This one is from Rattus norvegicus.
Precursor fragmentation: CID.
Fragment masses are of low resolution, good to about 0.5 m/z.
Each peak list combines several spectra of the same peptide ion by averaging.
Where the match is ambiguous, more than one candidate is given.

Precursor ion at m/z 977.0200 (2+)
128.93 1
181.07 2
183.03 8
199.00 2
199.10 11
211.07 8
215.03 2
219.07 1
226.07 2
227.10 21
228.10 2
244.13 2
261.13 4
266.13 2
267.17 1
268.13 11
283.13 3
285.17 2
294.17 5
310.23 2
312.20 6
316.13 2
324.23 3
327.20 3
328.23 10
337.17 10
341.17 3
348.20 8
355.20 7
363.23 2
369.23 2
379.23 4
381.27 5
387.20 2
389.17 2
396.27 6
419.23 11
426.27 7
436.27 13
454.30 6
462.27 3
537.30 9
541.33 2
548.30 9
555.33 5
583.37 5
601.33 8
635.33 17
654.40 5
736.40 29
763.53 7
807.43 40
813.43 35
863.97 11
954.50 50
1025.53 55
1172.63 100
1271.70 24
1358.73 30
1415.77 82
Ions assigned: y2+ 261.13 | y3+ 348.20 | y4+ 419.23 | y5+ 548.30 | y6+ 635.33 | y7+ 736.40 | y8+ 807.43 | y9+ 954.50 | y10+ 1025.53 | y11+ 1172.63 | y12+ 1271.70 | y13+ 1358.73 | y14+ 1415.77 | y16++ 813.43 | y17++ 863.97 | b2+ 227.10 | b3+ 328.23 | y2-NH3+ 244.13 | b3-H2O+ 310.23 | b8-H2O+ 763.53 | a2+ 199.10 | a7+ 654.40
Match: LLTPLGSVFAFATSEASNK
P(correct): 99%
Modified residues: none; Intensity explained: 77%; Order not fixed by the main ion series: P4-L5, N18-K19